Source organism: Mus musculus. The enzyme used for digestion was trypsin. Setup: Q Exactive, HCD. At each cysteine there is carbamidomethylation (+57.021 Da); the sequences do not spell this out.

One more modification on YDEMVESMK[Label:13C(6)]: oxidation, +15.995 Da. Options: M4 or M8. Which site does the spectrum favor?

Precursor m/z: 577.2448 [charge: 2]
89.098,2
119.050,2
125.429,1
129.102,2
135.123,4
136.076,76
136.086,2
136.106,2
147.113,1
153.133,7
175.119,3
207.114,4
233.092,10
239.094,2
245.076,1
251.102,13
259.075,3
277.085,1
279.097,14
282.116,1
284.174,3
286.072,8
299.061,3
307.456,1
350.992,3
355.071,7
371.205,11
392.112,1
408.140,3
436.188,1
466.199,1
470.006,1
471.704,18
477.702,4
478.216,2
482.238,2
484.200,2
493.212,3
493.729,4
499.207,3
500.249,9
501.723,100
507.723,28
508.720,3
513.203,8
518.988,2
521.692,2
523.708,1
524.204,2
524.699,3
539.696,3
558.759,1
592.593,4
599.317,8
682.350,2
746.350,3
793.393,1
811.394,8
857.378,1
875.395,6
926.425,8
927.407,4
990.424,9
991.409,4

So it is M4: YDEM[Oxidation]VESMK[Label:13C(6)]. A fit to y3 at 371.205, y4 at 500.249 and y5 at 599.317 is obtained with M4 and not with M8.

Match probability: 99%
Assigned peaks: 135.123 -> y1-H2O, 136.076 -> Imm-Y, 136.106 -> y1-NH3, 153.133 -> y1, 251.102 -> a2, 279.097 -> b2, 284.174 -> y2, 371.205 -> y3, 392.112 -> internal DEM[Oxidation], 408.140 -> b3, 482.238 -> y4-H2O, 500.249 -> y4, 599.317 -> y5, 682.350 -> y6-CH4SO, 746.350 -> y6, 811.394 -> y7-CH4SO, 857.378 -> y7-H2O, 875.395 -> y7, 926.425 -> y8-CH4SO, 990.424 -> y8